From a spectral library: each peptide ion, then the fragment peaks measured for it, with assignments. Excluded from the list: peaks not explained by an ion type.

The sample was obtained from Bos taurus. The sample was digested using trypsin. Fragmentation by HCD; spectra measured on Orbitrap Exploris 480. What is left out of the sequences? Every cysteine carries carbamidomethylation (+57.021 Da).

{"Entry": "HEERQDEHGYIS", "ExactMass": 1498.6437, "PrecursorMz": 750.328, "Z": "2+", "peakList": [[110.071, 250, "immonium H"], [136.076, 43, "immonium Y"], [195.088, 20, "int HG"], [219.134, 24, "y2+"], [239.114, 34, "a2+"], [249.098, 25, "b2-H2O+"], [267.108, 112, "b2+"], [324.130, 36, "int EHG"], [462.694, 30, "b7++"], [522.223, 45, "b8-H2O++"], [531.223, 240, "b8++"], [550.726, 60, "b9-H2O++"], [551.223, 66, "b9-NH3++"], [559.733, 999, "b9++"], [576.277, 31, "y5+"], [632.260, 49, "b10-H2O++"], [641.265, 585, "b10++"], [688.802, 23, "b11-H2O++"], [697.808, 135, "b11++"], [741.323, 33, "parent-H2O++"], [741.817, 37, "parent-NH3++"], [795.338, 208, "b6+"], [896.381, 37, "a7+"], [924.380, 150, "b7+"], [1061.438, 61, "b8+"], [1118.460, 36, "b9+"], [1233.543, 44, "y10+"], [1281.525, 20, "b10+"], [1362.596, 36, "y11+"]]}
Estimated confidence: very high, 99%

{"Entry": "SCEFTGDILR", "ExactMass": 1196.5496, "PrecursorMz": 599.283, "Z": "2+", "peakList": [[120.081, 267, "immonium F"], [133.043, 80, "immonium C(cam)"], [158.092, 37, "y1-NH3+"], [175.119, 282, "y1+"], [201.123, 67, "int DI-CO"], [220.075, 195, "a2+"], [229.118, 63, "int DI"], [248.070, 509, "b2+"], [249.123, 47, "int FT"], [262.085, 50, "int CE-CO"], [271.176, 53, "y2-NH3+"], [274.103, 54, "int TGD"], [288.203, 77, "y2+"], [290.080, 101, "int CE"], [377.112, 207, "b3+"], [401.287, 288, "y3+"], [516.314, 63, "y4+"], [573.335, 411, "y5+"], [674.383, 686, "y6+"], [803.441, 46, "y7-H2O+"], [821.451, 920, "y7+"], [932.483, 199, "y8-H2O+"], [950.494, 999, "y8+"]]}
Estimated confidence: very high, 99%